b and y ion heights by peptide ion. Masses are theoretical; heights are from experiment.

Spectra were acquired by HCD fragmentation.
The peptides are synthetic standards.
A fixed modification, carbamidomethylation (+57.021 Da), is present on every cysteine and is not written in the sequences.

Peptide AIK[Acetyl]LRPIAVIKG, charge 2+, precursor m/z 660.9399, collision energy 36
185.128 3 b2
204.134 49 y2
317.218 5 y3
355.234 5 b3
361.240 5 b6²⁺
453.300 21 b8²⁺
624.419 11 b5
721.472 5 b6
834.556 5 b7
905.593 57 b8
1004.661 100 b9
1117.746 60 b10
1136.751 4 y10

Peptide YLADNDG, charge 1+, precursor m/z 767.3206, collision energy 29
277.155 100 b2
305.109 33 y3
348.192 43 b3
420.136 35 y4
463.219 58 b4
491.173 73 y5
577.262 21 b5
692.289 33 b6

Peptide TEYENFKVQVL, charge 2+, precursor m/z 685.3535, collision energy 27
132.102 13 y1
231.098 100 b2
231.170 38 y2
359.229 6 y3
394.161 19 b3
458.297 3 y4
506.243 4 b8²⁺
523.203 10 b4
570.272 22 b9²⁺
586.392 19 y5
619.806 10 b10²⁺
637.246 7 b5
733.461 15 y6
784.315 16 b6
847.504 30 y7
912.410 5 b7
976.546 23 y8
1011.478 20 b8
1238.605 5 b10

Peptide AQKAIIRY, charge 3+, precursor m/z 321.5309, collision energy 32
182.081 3 y1
200.103 13 b2
226.137 4 y3²⁺
328.198 9 b3
338.182 49 y2
382.245 3 y6²⁺
399.235 23 b4
451.266 100 y3
512.319 1 b5
564.350 35 y4
635.388 72 y5
763.482 3 y6